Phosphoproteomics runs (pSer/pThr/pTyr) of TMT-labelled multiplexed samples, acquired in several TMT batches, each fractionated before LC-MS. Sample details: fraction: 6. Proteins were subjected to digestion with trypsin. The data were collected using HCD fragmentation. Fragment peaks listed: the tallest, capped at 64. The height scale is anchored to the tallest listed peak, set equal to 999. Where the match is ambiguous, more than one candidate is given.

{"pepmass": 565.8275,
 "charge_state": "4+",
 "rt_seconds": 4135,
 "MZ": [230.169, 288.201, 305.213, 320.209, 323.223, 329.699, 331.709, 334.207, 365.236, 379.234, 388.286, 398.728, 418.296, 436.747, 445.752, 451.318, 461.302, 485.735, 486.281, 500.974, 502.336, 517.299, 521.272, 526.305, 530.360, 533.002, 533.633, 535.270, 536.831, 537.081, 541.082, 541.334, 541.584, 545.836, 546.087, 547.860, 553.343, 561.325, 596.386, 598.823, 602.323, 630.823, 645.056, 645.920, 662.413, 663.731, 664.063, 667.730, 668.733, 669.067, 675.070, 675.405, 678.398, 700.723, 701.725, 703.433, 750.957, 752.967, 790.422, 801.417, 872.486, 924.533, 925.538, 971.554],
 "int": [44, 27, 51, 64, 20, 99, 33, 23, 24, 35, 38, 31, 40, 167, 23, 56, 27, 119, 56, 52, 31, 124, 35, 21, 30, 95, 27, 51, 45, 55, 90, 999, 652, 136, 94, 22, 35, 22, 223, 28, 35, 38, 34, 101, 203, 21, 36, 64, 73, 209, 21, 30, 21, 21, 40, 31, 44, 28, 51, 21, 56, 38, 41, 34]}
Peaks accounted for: {"y_1": 451.318, "y_3": 662.413, "y_3^2": 331.709, "y_4^2": 547.860, "y_5^2": 596.386, "y_6^2": 645.920, "y_7^2": 703.433, "y_8^2": 752.967, "b_6^2": 485.735, "b_7^2": 535.270, "b_9^3": 533.633, "b_4-H3PO4^2": 329.699, "b_5-H3PO4^2": 379.234, "b_6-H3PO4": 872.486, "b_6-H3PO4^2": 436.747, "b_7-H3PO4": 971.554, "b_7-H3PO4^2": 486.281, "b_9-H3PO4^2": 750.957, "parent-H3PO4^4": 541.334, "parent-H2O^4": 561.325, "internal PK[TMTpro]": 530.360, "tag ion": 305.213, "parent-H3PO4^4+i": 541.584}
Candidate peptides:
* [TMTpro]-RAGS[Phospho]VDVPK[TMTpro]PNK[TMTpro]	firm, 98%
Modified residues: a TMTpro tag on the N-terminus, phosphorylation on S4, a TMTpro tag on K9 and a TMTpro tag on K12 | Elemental formula: C78[13C]21H170N21[15N]6O29P | Calculated monoisotopic mass: 2259.2922 Da | Mass error: -5.0 ppm | Explained intensity: 61% | Backbone bonds with an ion: 7 of 11 | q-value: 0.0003 | Order taken from the database: R1-S4, P10-N11